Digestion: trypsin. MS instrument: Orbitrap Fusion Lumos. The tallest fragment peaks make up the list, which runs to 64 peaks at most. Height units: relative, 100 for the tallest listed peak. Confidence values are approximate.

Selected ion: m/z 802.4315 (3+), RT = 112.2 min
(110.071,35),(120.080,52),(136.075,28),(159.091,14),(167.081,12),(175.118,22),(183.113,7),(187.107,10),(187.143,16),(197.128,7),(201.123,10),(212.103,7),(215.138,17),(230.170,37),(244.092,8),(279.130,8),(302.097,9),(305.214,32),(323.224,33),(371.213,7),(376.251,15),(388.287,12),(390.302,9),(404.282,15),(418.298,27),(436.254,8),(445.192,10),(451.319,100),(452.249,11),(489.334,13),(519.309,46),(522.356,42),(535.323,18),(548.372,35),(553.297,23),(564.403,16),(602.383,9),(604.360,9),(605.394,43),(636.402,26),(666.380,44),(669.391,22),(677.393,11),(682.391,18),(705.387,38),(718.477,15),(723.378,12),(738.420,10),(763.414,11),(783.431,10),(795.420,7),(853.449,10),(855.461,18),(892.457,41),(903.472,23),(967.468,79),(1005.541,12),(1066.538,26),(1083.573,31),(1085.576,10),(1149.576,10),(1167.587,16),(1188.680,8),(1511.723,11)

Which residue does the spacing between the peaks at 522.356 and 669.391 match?
Gap 147.035: methionine (M) with oxidation, residue mass 147.035.

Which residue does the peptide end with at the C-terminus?
It is lysine (K).

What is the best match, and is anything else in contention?
(+304.21)-M(+15.99)TLADDVTLDDLIM(+15.99)AK(+304.21)
Confidence in the match: almost certain, 99%

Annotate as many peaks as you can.
451.319 (y1), 522.356 (y2), 669.391 (y3), 452.249 (b1), 553.297 (b2), 666.380 (b3), 967.468 (b6), 1066.538 (b7), 1167.587 (b8), 605.394 (y3-CH4SO), 718.477 (y4-CH4SO), 602.383 (b3-CH4SO), 903.472 (b6-CH4SO), 1149.576 (b8-H2O), 302.097 (int(ADD)), 445.192 (int(TLDD)), 305.214 (tag ion)

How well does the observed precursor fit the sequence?
The m/z calculates to 802.4315, so the error is 0.0 ppm.

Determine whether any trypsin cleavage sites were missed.
Missed sites: 0.

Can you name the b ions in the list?
b1, b2, b3, b6, b7 and b8.